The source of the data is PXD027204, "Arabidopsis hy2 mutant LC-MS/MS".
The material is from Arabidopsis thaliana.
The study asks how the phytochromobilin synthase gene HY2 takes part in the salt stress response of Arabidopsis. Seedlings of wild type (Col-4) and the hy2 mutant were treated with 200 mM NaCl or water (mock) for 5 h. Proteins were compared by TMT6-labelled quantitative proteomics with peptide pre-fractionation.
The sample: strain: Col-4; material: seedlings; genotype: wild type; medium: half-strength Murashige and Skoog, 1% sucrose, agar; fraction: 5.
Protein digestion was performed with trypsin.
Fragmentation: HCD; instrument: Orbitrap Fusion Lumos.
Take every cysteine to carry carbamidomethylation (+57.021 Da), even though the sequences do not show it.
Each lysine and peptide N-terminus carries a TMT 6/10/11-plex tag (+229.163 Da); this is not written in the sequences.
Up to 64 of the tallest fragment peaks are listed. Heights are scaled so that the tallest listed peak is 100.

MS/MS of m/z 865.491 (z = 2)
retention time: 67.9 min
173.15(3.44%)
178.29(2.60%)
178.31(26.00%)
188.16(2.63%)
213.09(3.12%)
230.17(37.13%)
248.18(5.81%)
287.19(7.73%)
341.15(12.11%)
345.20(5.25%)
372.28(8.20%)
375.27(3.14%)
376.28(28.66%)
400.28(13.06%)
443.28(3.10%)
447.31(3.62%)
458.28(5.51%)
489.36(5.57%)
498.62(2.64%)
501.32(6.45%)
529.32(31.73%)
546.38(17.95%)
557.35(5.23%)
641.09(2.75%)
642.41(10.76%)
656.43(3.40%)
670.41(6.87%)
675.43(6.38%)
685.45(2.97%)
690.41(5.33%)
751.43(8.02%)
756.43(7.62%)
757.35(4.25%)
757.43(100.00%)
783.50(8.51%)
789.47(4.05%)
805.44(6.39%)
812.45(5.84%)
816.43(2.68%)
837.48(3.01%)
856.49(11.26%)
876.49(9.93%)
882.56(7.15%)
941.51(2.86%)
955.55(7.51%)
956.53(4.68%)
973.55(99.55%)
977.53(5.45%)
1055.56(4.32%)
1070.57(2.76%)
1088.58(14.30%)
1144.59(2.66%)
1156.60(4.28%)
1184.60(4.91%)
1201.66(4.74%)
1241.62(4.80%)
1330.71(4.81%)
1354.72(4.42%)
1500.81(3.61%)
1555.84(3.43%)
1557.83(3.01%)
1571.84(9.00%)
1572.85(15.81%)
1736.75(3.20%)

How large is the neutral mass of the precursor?
The m/z less the proton mass (1.00728), all multiplied by 2, is 1728.967 Da.

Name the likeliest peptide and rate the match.
GLEIDPSNEGLK, 0.99

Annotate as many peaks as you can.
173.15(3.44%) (unassigned)
178.29(2.60%) (unassigned)
178.31(26.00%) (unassigned)
188.16(2.63%) (unassigned)
213.09(3.12%) (int(DP))
230.17(37.13%) (tag ion)
248.18(5.81%) (unassigned)
287.19(7.73%) (b1)
341.15(12.11%) (unassigned)
345.20(5.25%) (unassigned)
372.28(8.20%) (a2)
375.27(3.14%) (unassigned)
376.28(28.66%) (y1)
400.28(13.06%) (b2)
443.28(3.10%) (unassigned)
447.31(3.62%) (unassigned)
458.28(5.51%) (unassigned)
489.36(5.57%) (y2)
498.62(2.64%) (unassigned)
501.32(6.45%) (a3)
529.32(31.73%) (b3)
546.38(17.95%) (y3)
557.35(5.23%) (unassigned)
641.09(2.75%) (unassigned)
642.41(10.76%) (b4)
656.43(3.40%) (unassigned)
670.41(6.87%) (unassigned)
675.43(6.38%) (y4)
685.45(2.97%) (unassigned)
690.41(5.33%) (unassigned)
751.43(8.02%) (unassigned)
756.43(7.62%) (unassigned)
757.35(4.25%) (unassigned)
757.43(100.00%) (b5)
783.50(8.51%) (unassigned)
789.47(4.05%) (y5)
805.44(6.39%) (unassigned)
812.45(5.84%) (unassigned)
816.43(2.68%) (unassigned)
837.48(3.01%) (unassigned)
856.49(11.26%) (precursor-H2O^2)
876.49(9.93%) (unassigned)
882.56(7.15%) (unassigned)
941.51(2.86%) (b7)
955.55(7.51%) (y7-H2O)
956.53(4.68%) (y7-NH3)
973.55(99.55%) (y7)
977.53(5.45%) (unassigned)
1055.56(4.32%) (b8)
1070.57(2.76%) (y8-H2O)
1088.58(14.30%) (y8)
1144.59(2.66%) (unassigned)
1156.60(4.28%) (a9)
1184.60(4.91%) (b9)
1201.66(4.74%) (y9)
1241.62(4.80%) (b10)
1330.71(4.81%) (y10)
1354.72(4.42%) (b11)
1500.81(3.61%) (unassigned)
1555.84(3.43%) (unassigned)
1557.83(3.01%) (unassigned)
1571.84(9.00%) (unassigned)
1572.85(15.81%) (unassigned)
1736.75(3.20%) (unassigned)

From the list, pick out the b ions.
b1, b2, b3, b4, b5, b7, b8, b9, b10 and b11.